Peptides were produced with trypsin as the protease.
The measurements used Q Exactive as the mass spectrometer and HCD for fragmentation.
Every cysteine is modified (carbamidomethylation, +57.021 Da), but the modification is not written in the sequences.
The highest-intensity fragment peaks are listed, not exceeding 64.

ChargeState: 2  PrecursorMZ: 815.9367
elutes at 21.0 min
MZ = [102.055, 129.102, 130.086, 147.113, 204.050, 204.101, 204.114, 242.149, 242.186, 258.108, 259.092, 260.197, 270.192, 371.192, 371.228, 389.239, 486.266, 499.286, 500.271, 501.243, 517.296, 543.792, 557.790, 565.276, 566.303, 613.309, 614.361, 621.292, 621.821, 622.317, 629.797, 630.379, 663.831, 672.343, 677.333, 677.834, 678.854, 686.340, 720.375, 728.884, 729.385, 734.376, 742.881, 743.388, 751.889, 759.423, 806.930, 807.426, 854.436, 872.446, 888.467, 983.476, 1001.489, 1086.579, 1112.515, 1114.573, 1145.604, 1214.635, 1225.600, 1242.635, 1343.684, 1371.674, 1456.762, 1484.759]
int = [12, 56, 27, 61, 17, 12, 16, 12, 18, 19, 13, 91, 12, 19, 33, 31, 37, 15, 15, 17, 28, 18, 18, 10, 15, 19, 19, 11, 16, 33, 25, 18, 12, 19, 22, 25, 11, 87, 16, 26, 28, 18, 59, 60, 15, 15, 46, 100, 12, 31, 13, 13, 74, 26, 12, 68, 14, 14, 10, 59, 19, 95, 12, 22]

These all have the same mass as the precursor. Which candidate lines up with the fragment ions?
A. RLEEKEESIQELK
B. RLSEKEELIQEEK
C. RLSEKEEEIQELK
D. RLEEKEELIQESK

Answer: C
b and y ion matches: 16 for A, 10 for B, 22 for C and 4 for D.

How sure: 99%
Assignments:
- E immonium, 102.055
- y_1-H2O, 129.102
- y_1-NH3, 130.086
- y_1, 147.113
- int. IQ, 242.149
- y_2-H2O, 242.186
- int. QE, 258.108
- int. EE, 259.092
- y_2, 260.197
- b_2, 270.192
- int. EIQ, 371.192
- y_3-H2O, 371.228
- y_3, 389.239
- b_4, 486.266
- y_4-H2O, 499.286
- y_4-NH3, 500.271
- b_8^2, 501.243
- y_4, 517.296
- b_9^2, 557.790
- b_10-NH3^2, 613.309
- b_5, 614.361
- b_10^2, 621.821
- y_5, 630.379
- y_11-H2O^2, 672.343
- b_11-H2O^2, 677.333
- b_11-H2O^2 iso1, 677.834
- b_11^2, 686.340
- y_12-H2O^2, 728.884
- y_12-H2O^2 iso1, 729.385
- b_12-NH3^2, 734.376
- b_12^2, 742.881
- b_12^2 iso1, 743.388
- y_6, 759.423
- prec-H2O^2, 806.930
- prec-NH3^2, 807.426
- b_7-H2O, 854.436
- b_7, 872.446
- y_7, 888.467
- b_8-H2O, 983.476
- b_8, 1001.489
- a_9, 1086.579
- b_9, 1114.573
- y_9, 1145.604
- a_10, 1214.635
- b_10-NH3, 1225.600
- b_10, 1242.635
- a_11, 1343.684
- b_11, 1371.674
- y_12-H2O, 1456.762
- b_12, 1484.759